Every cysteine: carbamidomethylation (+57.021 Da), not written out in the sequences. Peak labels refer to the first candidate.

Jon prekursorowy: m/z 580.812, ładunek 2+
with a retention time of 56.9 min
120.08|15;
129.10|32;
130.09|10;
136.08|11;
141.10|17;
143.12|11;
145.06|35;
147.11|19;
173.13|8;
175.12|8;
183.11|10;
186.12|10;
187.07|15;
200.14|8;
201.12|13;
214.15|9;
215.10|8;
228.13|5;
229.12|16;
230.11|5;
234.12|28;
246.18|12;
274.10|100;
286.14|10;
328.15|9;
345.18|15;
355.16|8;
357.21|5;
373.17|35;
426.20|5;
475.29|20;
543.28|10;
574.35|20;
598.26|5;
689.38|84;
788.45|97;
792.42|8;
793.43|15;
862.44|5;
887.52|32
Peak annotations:
y1 +K	147.11
y2 +V	246.18
y4 +TQ	475.29
y5 +V	574.35
y6 +D	689.38
y7 +V	788.45
y8 +V	887.52
b2 +SG	145.06
b3 +E	274.10
b4 +V	373.17
y1-H2O	129.10
y1-NH3	130.09
y3-NH3	357.21
b4-H2O	355.16
a4	345.18
int VT-CO	173.13
int VT-H2O	183.11
int GE	187.07
int QV-CO	200.14
int VT	201.12
int VD	215.10
int QV	228.13
int EV	229.12
int TQ	230.11
int GEV	286.14
Leading candidate: SGEVVDVTQVK
Confidence: firm
Modifications: none | Formula: C49H85N13O19 | Calculated monoisotopic mass: 1159.6085 Da | Matched intensity: 79% | Bond coverage: 8 of 10 | Protein's organism: Triticum aestivum | Measured neutral mass: 1159.609 Da

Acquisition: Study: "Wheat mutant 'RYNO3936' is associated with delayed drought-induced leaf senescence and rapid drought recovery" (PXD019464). The biological material was derived from Triticum aestivum. Sample conditions: material: leaf. Proteolysis was carried out with trypsin. Acquisition instrument: Orbitrap Fusion.